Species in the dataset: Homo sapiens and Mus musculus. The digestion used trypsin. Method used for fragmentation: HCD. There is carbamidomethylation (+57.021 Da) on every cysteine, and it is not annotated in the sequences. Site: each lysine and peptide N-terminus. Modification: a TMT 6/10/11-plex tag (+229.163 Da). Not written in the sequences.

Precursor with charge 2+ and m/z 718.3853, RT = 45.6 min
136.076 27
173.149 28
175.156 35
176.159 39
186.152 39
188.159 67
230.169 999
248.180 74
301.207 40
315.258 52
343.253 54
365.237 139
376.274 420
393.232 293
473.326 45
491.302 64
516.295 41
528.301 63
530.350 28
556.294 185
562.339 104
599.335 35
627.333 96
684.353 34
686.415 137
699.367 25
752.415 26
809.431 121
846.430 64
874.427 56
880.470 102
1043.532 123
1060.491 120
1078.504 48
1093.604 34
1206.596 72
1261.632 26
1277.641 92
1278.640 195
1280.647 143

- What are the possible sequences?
  YYAGW(kyn)ADK
Probability correct: 90%
Not ruled out: nothing close

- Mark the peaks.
  136.076 Imm-Y, 230.169 cleaved tag, 365.237 a1, 376.274 y1, 393.232 b1, 491.302 y2, 528.301 a2, 556.294 b2, 562.339 y3, 599.335 a3, 627.333 b3, 684.353 b4, 752.415 y4, 809.431 y5, 846.430 a5, 874.427 b5, 880.470 y6, 1043.532 y7, 1060.491 b7

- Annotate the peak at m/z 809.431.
  That's y5 at m/z 809.431, in other words the last 5 residues (GWADK), charge 1+.